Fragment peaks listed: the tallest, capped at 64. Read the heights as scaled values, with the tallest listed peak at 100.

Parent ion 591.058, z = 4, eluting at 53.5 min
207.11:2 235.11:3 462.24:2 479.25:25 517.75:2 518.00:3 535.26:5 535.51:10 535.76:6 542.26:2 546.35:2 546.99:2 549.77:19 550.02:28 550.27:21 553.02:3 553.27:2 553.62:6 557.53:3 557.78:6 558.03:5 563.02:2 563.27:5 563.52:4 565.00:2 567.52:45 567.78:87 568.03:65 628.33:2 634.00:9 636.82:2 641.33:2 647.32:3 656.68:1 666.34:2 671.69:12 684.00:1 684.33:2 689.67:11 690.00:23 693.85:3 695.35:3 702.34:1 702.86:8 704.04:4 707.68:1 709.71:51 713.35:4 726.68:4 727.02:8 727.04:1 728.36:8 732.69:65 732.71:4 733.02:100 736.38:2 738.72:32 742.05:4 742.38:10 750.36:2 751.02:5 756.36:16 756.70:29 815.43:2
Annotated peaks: a2 = 207.11, b2 = 235.11, b4 = 462.24, y9++ = 479.25, y5 = 542.26, y15+++ = 553.62, y17+++ = 634.00, y12++ = 636.82, y6 = 641.33, y18+++ = 671.69, b12-H2O++ = 693.85, b12++ = 702.86, y19+++ = 709.71, y7 = 728.36, y20+++ = 738.72
Call: FSNLQIRETSLDTKSVSEGHL (confidence 99%)
Theoretical neutral mass: 2360.1972 Da
Explained intensity: 21%
Backbone bonds with an ion: 10 of 20
Source protein: Glial fibrillary acidic protein (GFAP, P14136)
Residues: 384-404
Organism: Homo sapiens
Neutral mass: 2360.203 Da

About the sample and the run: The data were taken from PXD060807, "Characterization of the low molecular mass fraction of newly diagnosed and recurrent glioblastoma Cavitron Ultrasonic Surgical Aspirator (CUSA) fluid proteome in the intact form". Biological source: Homo sapiens. CUSA fluid centrifuged and pooled; 50 µg protein diluted in 0.1% formic acid and filtered through a 10 kDa FASP device; filtrate lyophilized and analysed undigested by nanoLC C18, Orbitrap Elite positive ESI, top-20 CID DDA. Experimental condition: material: CUSA fluid from 5-ALA positive periphery; clinical group: newly diagnosed glioblastoma; extract: <10 kDa filtrate, intact peptides (FASP); pooling: pooled across patients. These are peptides measured without any protease digest. Acquired on LTQ Orbitrap Elite.